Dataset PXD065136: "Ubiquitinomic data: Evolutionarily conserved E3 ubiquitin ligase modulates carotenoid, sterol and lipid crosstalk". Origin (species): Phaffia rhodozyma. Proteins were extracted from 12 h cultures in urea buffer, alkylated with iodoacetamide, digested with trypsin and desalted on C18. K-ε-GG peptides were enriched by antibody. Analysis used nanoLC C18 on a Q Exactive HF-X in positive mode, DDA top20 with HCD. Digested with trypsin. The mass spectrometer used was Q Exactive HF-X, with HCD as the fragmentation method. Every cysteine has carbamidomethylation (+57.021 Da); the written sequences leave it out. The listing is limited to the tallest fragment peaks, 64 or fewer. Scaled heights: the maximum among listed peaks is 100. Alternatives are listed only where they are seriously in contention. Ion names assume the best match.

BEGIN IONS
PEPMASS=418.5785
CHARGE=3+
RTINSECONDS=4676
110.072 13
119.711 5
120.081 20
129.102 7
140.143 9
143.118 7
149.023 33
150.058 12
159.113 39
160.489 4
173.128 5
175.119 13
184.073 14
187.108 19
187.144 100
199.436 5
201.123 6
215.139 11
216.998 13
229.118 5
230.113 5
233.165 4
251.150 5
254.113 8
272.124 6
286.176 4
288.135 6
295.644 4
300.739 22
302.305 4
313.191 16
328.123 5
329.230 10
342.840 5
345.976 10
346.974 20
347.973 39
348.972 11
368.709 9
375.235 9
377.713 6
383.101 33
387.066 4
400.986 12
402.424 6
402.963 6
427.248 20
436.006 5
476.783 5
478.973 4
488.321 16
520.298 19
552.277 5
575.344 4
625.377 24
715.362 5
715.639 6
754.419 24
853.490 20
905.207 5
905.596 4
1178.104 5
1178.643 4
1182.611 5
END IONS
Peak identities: 110.07 imm(H) | 175.12 y1 | 187.14 a2 | 215.14 b2 | 286.18 int SVV | 313.19 y5++ | 368.71 y6-H2O++ | 375.24 y3 | 377.71 y6++ | 427.25 y7++ | 476.78 y8++ | 488.32 y4 | 520.30 y9++ | 625.38 y5 | 754.42 y6 | 853.49 y7
Suggested sequence: TLSVVEHLISR - secure, 99%
Modified residues: none
Calculated monoisotopic mass: 1252.7139 Da
Protein: Prefoldin subunit 3 (A0A0F7ST47)
Location: 78-88
Taxon: Phaffia rhodozyma
Precursor neutral mass: 1252.714 Da